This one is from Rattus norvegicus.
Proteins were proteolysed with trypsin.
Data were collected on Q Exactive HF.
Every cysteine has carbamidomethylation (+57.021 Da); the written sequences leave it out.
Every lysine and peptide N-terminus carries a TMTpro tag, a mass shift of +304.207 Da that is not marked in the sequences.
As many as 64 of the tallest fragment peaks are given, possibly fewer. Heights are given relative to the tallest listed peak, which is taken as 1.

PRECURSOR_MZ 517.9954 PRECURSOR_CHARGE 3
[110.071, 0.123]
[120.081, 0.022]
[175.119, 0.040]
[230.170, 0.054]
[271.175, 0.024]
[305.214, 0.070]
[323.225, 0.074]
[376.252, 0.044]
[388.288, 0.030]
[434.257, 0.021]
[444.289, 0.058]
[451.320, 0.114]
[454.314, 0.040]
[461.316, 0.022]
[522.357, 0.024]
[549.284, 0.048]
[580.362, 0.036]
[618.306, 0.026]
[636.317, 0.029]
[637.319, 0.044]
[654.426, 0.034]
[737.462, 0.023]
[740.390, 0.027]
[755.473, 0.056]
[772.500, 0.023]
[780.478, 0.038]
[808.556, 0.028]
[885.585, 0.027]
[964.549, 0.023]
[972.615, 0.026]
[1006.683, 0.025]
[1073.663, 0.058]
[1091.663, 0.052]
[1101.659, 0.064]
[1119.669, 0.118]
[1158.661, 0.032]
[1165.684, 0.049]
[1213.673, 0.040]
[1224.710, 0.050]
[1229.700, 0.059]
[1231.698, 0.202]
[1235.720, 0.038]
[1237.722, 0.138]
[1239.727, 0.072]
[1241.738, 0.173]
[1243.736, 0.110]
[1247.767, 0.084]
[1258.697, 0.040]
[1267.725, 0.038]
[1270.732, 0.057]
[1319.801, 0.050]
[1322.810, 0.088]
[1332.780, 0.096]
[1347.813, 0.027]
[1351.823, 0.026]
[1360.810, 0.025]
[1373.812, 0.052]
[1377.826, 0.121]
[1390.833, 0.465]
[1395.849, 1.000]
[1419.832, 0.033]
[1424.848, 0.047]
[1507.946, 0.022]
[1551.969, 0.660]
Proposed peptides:
  RPLTLSEK (prob. 0.70)
  another sequence or form (prob. 0.30)
Neutral mass: 1550.964 Da
Ion assignments:
[110.071, 0.123] <n/a>
[120.081, 0.022] <n/a>
[175.119, 0.040] <n/a>
[230.170, 0.054] <n/a>
[271.175, 0.024] <b2-NH3²⁺>
[305.214, 0.070] <cleaved tag>
[323.225, 0.074] <n/a>
[376.252, 0.044] <n/a>
[388.288, 0.030] <n/a>
[434.257, 0.021] <n/a>
[444.289, 0.058] <n/a>
[451.320, 0.114] <y1>
[454.314, 0.040] <n/a>
[461.316, 0.022] <b1>
[522.357, 0.024] <n/a>
[549.284, 0.048] <n/a>
[580.362, 0.036] <y2>
[618.306, 0.026] <n/a>
[636.317, 0.029] <n/a>
[637.319, 0.044] <n/a>
[654.426, 0.034] <b3-NH3>
[737.462, 0.023] <n/a>
[740.390, 0.027] <n/a>
[755.473, 0.056] <b4-NH3>
[772.500, 0.023] <b4>
[780.478, 0.038] <y4>
[808.556, 0.028] <n/a>
[885.585, 0.027] <b5>
[964.549, 0.023] <n/a>
[972.615, 0.026] <b6>
[1006.683, 0.025] <n/a>
[1073.663, 0.058] <a7>
[1091.663, 0.052] <y7>
[1101.659, 0.064] <b7>
[1119.669, 0.118] <n/a>
[1158.661, 0.032] <n/a>
[1165.684, 0.049] <n/a>
[1213.673, 0.040] <n/a>
[1224.710, 0.050] <n/a>
[1229.700, 0.059] <n/a>
[1231.698, 0.202] <n/a>
[1235.720, 0.038] <n/a>
[1237.722, 0.138] <n/a>
[1239.727, 0.072] <n/a>
[1241.738, 0.173] <n/a>
[1243.736, 0.110] <n/a>
[1247.767, 0.084] <n/a>
[1258.697, 0.040] <n/a>
[1267.725, 0.038] <n/a>
[1270.732, 0.057] <n/a>
[1319.801, 0.050] <n/a>
[1322.810, 0.088] <n/a>
[1332.780, 0.096] <n/a>
[1347.813, 0.027] <n/a>
[1351.823, 0.026] <n/a>
[1360.810, 0.025] <n/a>
[1373.812, 0.052] <n/a>
[1377.826, 0.121] <n/a>
[1390.833, 0.465] <n/a>
[1395.849, 1.000] <n/a>
[1419.832, 0.033] <n/a>
[1424.848, 0.047] <n/a>
[1507.946, 0.022] <n/a>
[1551.969, 0.660] <p>